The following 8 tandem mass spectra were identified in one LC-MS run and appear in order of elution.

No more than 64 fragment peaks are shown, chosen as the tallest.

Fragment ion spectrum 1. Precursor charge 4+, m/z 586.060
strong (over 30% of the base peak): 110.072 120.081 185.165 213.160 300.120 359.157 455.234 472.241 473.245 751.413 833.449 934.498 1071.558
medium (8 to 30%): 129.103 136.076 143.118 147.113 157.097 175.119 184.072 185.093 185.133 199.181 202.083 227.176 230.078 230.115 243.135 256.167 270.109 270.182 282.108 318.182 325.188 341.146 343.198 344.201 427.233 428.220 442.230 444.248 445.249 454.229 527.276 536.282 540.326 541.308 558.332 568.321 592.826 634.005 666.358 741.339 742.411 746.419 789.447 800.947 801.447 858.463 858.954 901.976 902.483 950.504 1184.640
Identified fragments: 110.07 Imm-H, 120.08 Imm-F, 129.10 y1-H2O, 147.11 y1, 157.10 internal VG, 185.09 internal PS, 185.17 a2, 202.08 internal ND-CO, 213.16 b2, 230.08 internal ND, 270.18 internal VGL, 282.11 internal DPS-H2O, 300.12 internal DPS, 318.18 internal GLF, 359.16 internal SDVG, 442.23 b4, 527.28 y10-H2O^2, 536.28 y10^2, 592.83 y11^2, 634.01 y18^3, 666.36 y12^2, 741.34 b7, 742.41 y14-H2O^2, 746.42 y7, 751.41 y14^2, 800.95 y15^2, 801.45 y15^2+i, 833.45 y8, 858.46 y16^2, 901.98 y17^2, 902.48 y17^2+i, 934.50 y9, 950.50 y18^2, 1071.56 y10, 1184.64 y11
Top hit: IVNDPSDVGLFLHTSGTTSRPK (confidence 99%)
Monoisotopic mass: 2340.2074 Da; Residues the ladder does not order: I1-V2, N3-D4, G9-L10, G16-P21

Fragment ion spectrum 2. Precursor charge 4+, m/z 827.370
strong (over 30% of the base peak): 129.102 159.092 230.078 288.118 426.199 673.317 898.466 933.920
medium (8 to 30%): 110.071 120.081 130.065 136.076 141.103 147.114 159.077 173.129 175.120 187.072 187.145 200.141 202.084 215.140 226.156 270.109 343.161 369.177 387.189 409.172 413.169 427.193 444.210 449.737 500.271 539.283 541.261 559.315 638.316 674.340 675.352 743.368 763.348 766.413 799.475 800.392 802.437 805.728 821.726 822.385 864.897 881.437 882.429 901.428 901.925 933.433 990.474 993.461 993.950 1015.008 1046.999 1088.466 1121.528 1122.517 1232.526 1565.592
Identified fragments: 159.09 Imm-W, 202.08 a2, 230.08 b2, 343.16 b3, 413.17 internal PDEA, 426.20 b4-H2O, 444.21 b4, 449.74 y8^2, 500.27 internal EIKE, 539.28 b5-H2O, 541.26 internal PDEAK, 638.32 internal PKPDEA, 673.32 y6, 743.37 b6, 881.44 y8-NH3, 898.47 y8, 993.46 y18^2
Top hit: DNLTLWTSDM[Oxidation]QDDGADEIKEDPKPDEAKN (confidence 90%)
Monoisotopic mass: 3305.4518 Da; Residues the ladder does not order: D1-N2, L5-W6, T7-Q11, D12-D21, P22-K23, P24-N29

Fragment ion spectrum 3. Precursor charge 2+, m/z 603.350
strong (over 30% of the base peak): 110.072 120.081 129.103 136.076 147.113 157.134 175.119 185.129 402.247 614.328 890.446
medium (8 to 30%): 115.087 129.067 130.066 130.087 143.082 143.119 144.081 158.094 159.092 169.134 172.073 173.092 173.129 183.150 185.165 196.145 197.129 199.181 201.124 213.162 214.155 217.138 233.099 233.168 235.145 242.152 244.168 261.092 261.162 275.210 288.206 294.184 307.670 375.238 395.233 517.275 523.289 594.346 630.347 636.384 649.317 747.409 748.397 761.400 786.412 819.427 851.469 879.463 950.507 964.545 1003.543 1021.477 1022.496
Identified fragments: 120.08 Imm-F, 129.10 y1-H2O, 130.09 y1-NH3, 147.11 y1, 214.16 a2, 242.15 b2, 294.18 y2, 395.23 y3, 523.29 y5, 594.35 prec-H2O^2, 636.38 y6, 747.41 y7-NH3, 851.47 y8, 964.55 y9
Top hit: QLLSQLGATFK (confidence 99%)
Monoisotopic mass: 1204.6816 Da; Residues the ladder does not order: Q1-L2, S4-Q5, G7-A8

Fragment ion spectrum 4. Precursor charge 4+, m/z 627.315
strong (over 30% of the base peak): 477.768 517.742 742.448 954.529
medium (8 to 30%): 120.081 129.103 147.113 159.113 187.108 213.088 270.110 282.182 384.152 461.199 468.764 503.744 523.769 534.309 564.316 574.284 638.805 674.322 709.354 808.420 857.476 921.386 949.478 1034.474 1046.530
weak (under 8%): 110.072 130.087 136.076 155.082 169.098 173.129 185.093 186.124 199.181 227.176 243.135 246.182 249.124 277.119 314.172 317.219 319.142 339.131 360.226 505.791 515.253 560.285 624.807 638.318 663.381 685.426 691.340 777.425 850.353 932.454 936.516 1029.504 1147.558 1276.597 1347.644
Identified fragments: 110.07 Imm-H, 120.08 Imm-F, 129.10 y1-H2O, 130.09 y1-NH3, 147.11 y1, 155.08 internal PG, 159.11 a2, 169.10 b2-H2O, 187.11 b2, 199.18 internal LL-CO, 227.18 internal LL, 243.14 internal LE, 246.18 y2, 270.11 internal PGD, 282.18 internal ALP, 314.17 internal EAL, 319.14 internal GFN, 360.23 y3, 384.15 internal PGDN, 461.20 b8^2, 515.25 y10-NH3^2, 517.74 b9^2, 523.77 y10^2, 564.32 y5, 574.28 b10^2, 638.81 b11^2, 663.38 y6, 674.32 b12^2, 777.43 y7, 850.35 b7, 921.39 b8, 932.45 y9-NH3, 949.48 y9, 1029.50 y10-NH3, 1034.47 b9, 1046.53 y10, 1147.56 b10, 1276.60 b11, 1347.64 b12
Top hit: SVEMHHEALLEALPGDNVGFNVK (confidence 99%)
Monoisotopic mass: 2505.2322 Da; Residues the ladder does not order: S1-V2, E3-E7, G15-D16, G19-F20

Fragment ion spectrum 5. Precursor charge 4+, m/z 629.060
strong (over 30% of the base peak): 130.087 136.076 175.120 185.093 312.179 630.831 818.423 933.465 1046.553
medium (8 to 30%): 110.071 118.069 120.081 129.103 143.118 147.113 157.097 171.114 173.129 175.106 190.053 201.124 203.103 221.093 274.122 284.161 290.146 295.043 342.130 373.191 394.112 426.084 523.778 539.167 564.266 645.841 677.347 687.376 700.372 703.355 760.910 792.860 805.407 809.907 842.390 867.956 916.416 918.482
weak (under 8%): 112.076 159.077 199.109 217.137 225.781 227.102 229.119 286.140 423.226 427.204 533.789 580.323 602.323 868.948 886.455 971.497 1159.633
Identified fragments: 110.07 Imm-H, 120.08 Imm-F, 136.08 Imm-Y, 175.12 y1, 221.09 b2, 286.14 internal GLD, 290.15 y2, 533.79 y9^2, 602.32 y10^2, 630.83 y11^2, 687.38 y12^2, 760.91 y13^2, 809.91 y14-NH3^2, 818.42 y14^2, 867.96 y15^2, 918.48 y16^2
Top hit: YGLDDNTVDFIGHALALHRDDR (confidence 99%)
Monoisotopic mass: 2512.2095 Da; Residues the ladder does not order: Y1-G2, L3-N6, A14-D20

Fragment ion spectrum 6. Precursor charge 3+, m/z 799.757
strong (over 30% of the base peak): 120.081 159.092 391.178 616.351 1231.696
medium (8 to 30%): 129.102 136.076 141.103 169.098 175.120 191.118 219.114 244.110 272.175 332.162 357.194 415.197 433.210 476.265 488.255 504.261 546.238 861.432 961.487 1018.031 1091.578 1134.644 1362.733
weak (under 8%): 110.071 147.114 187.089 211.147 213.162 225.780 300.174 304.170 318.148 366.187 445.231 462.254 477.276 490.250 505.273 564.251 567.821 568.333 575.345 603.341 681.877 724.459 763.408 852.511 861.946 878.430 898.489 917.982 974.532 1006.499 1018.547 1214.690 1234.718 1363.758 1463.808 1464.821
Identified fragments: 110.07 Imm-H, 120.08 Imm-F, 136.08 Imm-Y, 141.10 internal PA-CO, 159.09 Imm-W, 169.10 internal PA, 175.12 y1, 187.09 b2-H2O, 213.16 internal IV, 244.11 internal GW, 272.18 internal WI-CO, 300.17 internal WI, 332.16 internal PAY, 357.19 internal GWI, 391.18 b3, 433.21 internal PAYT, 476.27 a4, 504.26 b4, 564.25 internal PAYTM, 567.82 y10^2, 603.34 b5, 616.35 y11^2, 681.88 y12^2, 724.46 y6, 852.51 y7, 1134.64 y10, 1231.70 y11, 1362.73 y12
Top hit: FGWIVPAYTMPPNAQHVTVLR (confidence 90%)
Monoisotopic mass: 2396.2463 Da; Residues the ladder does not order: F1-W3, P6-T9, P12-A14, H16-L20

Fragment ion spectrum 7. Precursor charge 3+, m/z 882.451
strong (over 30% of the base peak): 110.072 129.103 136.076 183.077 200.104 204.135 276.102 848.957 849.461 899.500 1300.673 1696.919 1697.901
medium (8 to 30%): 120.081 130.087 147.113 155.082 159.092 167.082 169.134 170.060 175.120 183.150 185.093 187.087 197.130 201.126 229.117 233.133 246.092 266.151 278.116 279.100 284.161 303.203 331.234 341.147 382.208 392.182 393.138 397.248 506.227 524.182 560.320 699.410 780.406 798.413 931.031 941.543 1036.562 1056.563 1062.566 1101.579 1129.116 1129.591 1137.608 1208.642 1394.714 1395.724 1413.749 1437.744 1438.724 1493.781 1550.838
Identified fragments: 110.07 Imm-H, 129.10 y1-H2O, 130.09 y1-NH3, 147.11 y1, 276.10 b3, 331.23 y3, 341.15 internal PDQ, 382.21 b5-CH4SO, 699.41 y7, 941.54 y9, 1056.56 y10, 1129.12 y21^2, 1208.64 b12, 1300.67 y12, 1437.74 y13, 1550.84 y14
Top hit: GAM[Oxidation]LGPDQPVIIHMLDIEPAAEALK (confidence 90%)
Monoisotopic mass: 2644.3604 Da; Residues the ladder does not order: G1-M3, G5-I11, M14-L15, I17-E18, P19-E22, A23-L24

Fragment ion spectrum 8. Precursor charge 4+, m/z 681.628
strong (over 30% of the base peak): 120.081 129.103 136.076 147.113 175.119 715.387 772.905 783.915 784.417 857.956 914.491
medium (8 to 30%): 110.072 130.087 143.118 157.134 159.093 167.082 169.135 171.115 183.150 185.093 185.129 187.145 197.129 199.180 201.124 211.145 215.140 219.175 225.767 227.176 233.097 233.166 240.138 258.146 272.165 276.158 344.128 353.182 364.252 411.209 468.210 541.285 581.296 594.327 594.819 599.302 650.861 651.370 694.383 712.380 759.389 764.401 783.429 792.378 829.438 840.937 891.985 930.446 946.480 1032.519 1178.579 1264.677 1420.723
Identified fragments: 175.12 y1, 215.14 a2, 353.18 b3-H2O, 364.25 y6^2, 468.21 b4-H2O, 581.30 b5-H2O, 594.33 y10^2, 599.30 b5, 650.86 y11^2, 694.38 b6-H2O, 712.38 b6, 715.39 y12^2, 764.40 y13-NH3^2, 772.91 y13^2, 783.43 b7, 829.44 y14^2, 857.96 y15^2, 914.49 y16^2
Top hit: ELQDIIAILGLDELSEEDRLLVAR (confidence 99%)
Monoisotopic mass: 2722.4753 Da; Residues the ladder does not order: E1-I5, S15-D18, R19-A23

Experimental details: Digestion enzyme: trypsin. Fragmentation was done with HCD.